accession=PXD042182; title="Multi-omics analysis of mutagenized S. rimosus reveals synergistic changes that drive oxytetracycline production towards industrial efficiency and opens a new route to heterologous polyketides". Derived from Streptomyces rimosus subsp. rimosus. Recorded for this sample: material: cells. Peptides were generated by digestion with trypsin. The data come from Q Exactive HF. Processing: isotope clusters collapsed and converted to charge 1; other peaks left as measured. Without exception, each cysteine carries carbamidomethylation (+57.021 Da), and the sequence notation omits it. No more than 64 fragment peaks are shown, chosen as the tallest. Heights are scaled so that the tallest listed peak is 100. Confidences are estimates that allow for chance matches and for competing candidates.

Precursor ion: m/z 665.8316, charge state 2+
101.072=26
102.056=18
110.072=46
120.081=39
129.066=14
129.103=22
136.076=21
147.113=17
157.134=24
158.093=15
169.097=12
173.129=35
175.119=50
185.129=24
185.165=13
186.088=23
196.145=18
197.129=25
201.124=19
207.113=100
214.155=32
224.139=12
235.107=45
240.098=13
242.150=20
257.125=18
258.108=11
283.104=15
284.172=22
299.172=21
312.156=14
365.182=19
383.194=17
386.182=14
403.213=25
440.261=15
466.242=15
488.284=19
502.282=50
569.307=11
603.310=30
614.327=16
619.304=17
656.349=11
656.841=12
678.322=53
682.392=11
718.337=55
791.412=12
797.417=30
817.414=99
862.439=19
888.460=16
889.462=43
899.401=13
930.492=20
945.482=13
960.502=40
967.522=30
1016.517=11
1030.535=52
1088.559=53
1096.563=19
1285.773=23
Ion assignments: [(207.113, "a2"), (110.072, "imm(H)"), (235.107, "b2"), (120.081, "imm(F)"), (967.522, "y9"), (797.417, "y7"), (284.172, "y2"), (129.103, "y1-H2O"), (1096.563, "y10"), (102.056, "imm(E)"), (147.113, "y1"), (440.261, "y4"), (569.307, "y5"), (682.392, "y6")]
Hits:
* SFEGIDIEGVHK, probability 90%
Chemical formula: C59H91N15O20; Calculated monoisotopic mass: 1329.6565 Da; Precursor mass error: -5.9 ppm; Matched intensity: 26%; Bond coverage: 8 of 11; Species: Streptomyces rimosus; Order not shown by the fragments: S1-F2, G4-I5, G9-V10